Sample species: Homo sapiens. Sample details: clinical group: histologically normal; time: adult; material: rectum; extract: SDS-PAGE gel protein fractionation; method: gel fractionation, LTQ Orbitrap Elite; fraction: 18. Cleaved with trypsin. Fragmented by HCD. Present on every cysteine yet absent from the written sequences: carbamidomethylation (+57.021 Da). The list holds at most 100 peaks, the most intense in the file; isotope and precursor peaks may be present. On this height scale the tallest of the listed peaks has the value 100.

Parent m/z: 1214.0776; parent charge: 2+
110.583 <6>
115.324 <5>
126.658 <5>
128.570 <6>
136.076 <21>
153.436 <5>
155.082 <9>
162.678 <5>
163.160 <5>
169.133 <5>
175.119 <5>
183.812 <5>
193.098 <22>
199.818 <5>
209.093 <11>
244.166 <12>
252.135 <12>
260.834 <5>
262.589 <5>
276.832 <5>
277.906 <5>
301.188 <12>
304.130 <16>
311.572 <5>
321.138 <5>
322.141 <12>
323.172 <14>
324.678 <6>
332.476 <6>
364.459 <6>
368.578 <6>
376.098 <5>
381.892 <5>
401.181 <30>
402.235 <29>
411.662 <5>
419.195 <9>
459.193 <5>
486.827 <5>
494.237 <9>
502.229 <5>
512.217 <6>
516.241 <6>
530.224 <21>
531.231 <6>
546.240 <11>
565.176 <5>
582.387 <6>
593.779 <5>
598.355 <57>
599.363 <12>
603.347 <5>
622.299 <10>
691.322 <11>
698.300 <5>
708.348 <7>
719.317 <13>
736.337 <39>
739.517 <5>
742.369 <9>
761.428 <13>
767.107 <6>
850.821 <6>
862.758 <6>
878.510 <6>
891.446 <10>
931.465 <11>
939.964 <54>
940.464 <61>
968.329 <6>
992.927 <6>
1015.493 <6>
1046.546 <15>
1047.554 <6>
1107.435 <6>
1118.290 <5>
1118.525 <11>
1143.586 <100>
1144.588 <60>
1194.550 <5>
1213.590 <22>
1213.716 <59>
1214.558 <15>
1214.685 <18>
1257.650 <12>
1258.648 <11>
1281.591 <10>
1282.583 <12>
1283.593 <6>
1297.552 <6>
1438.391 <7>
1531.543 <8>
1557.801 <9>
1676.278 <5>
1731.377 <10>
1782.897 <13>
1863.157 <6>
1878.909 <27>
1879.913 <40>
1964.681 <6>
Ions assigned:
- Imm-Y, 136.076
- b(2)-H2O, 209.093
- y(2), 244.166
- int. PPG, 252.135
- y(3), 301.188
- int. GYT-H2O, 304.130
- int. GYT, 322.141
- int. PPGA, 323.172
- y(4), 402.235
- int. PGYT, 419.195
- int. PPGAGN, 494.237
- b(5)-H2O, 530.224
- b(5)-H2O+i, 531.231
- int. PPGMY, 546.240
- y(6), 598.355
- y(6)+i, 599.363
- y(7), 761.428
- y(18)²⁺, 891.446
- y(9)-H2O, 931.465
- y(19)²⁺, 939.964
- y(19)²⁺+i, 940.464
- y(10), 1046.546
- y(10)+i, 1047.554
- y(11), 1143.586
- y(11)+i, 1144.588
- y(12), 1257.650
- y(12)+i, 1258.648
- y(19), 1878.909
- y(19)+i, 1879.913
Proposed peptide: EPGYTPPGAGNQNPPGMYPVTGPK selected as M+1 90%
Formula: C108H160N28O34S
Matched intensity: 53%
Organism: Homo sapiens
Observed mass: 2426.141 Da (M+1 peak)